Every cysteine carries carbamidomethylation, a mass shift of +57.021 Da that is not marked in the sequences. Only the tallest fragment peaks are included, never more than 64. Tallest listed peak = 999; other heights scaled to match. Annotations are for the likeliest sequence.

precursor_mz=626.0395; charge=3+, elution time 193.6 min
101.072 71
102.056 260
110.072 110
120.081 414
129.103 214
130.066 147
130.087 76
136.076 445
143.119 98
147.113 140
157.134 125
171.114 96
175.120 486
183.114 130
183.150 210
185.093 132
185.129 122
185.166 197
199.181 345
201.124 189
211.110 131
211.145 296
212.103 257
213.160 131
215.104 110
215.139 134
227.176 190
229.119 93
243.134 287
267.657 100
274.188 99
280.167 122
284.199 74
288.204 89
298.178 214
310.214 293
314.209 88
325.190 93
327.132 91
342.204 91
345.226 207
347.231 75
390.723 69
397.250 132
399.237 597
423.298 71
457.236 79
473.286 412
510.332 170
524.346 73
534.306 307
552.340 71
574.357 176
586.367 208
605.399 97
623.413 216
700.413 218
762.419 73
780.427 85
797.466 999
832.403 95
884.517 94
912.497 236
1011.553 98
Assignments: y1 at 175.12, y2 at 274.19, y3 at 345.23, y4 at 473.29, y5 at 586.37, y6 at 700.41, y7 at 797.47, y7(2+) at 399.24, y8 at 912.50, y9 at 1011.55, b2 at 227.18, b3 at 314.21, b5 at 524.35, b6 at 623.41, y7-NH3(2+) at 390.72, b6-H2O at 605.40, a2 at 199.18, int(LSP-H2O) at 280.17, int(LSP) at 298.18, int(PLV) at 310.21, int(PNI) at 325.19, int(DPN) at 327.13, int(VLE) at 342.20, int(PLVL) at 423.30, int(PLVLE) at 552.34, immonium Q at 101.07, immonium E at 102.06
Peptide matches:
#1 LLSPLVLEVDPNIQAVR, 0.99
PTMs: none
Molecular formula: C85H146N22O25
Monoisotopic mass: 1875.0829 Da
Mass error: +7.3 ppm
Explained intensity: 51%
From protein: Keratin, type II cytoskeletal 8 (KRT8, P05787)
Protein positions: 72-88
Protein's organism: Homo sapiens
Neutral mass: 1875.097 Da
Order not fixed by the main ion series: P4-L5, L7-E8

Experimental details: Material from Homo sapiens was analysed. Dissociation method: HCD.